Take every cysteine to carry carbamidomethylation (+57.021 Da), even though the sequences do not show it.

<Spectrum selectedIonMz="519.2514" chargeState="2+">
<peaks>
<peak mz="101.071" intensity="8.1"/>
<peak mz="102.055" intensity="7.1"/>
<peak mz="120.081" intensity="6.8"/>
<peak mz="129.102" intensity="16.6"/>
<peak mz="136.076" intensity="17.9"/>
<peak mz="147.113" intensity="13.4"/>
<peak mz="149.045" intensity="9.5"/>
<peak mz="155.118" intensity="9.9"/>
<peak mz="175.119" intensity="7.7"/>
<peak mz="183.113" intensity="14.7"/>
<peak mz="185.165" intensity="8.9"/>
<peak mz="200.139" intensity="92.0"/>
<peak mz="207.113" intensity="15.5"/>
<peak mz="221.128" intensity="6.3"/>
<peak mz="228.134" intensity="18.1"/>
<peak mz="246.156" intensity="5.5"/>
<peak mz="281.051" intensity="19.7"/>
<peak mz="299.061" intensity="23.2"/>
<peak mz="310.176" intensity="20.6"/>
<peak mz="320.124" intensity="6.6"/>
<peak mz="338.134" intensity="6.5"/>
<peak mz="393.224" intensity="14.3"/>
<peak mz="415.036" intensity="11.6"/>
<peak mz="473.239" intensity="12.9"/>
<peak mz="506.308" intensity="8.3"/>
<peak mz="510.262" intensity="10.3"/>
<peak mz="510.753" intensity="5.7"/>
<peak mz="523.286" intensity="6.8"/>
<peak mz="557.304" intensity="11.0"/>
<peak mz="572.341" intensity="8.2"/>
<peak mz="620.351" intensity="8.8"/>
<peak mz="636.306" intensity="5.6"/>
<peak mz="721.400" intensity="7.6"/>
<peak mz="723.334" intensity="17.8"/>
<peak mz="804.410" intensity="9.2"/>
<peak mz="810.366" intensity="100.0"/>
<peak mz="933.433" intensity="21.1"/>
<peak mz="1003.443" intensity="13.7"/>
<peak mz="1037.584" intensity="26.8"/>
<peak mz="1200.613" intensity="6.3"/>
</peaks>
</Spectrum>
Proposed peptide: NLSSYYYK (99%)
Mods: none
Chemical formula: C49H68N10O15
Backbone bonds with an ion: 6 of 7
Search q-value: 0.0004
Precursor neutral mass: 1036.488 Da
Identified fragments: y1-H2O (129.10) | Y immonium (136.08) | y1 (147.11) | a2 (200.14) | b2 (228.13) | y2 (310.18) | int SSY-H2O (320.12) | int SSY (338.13) | y3 (473.24) | y4 (636.31) | y5 (723.33) | y6 (810.37)

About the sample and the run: Organism: Nicotiana benthamiana. Sample conditions: material: leaf nuclear fractions and isolated Cajal bodies; extract: fluorescence-activated sorted nuclei and particles, crosslink reversed; method: label-free, Orbitrap Exploris 480, top20 HCD; pooled peak list. The digestion used trypsin. Fragments with a clear isotope pattern were recalculated as singly charged ions.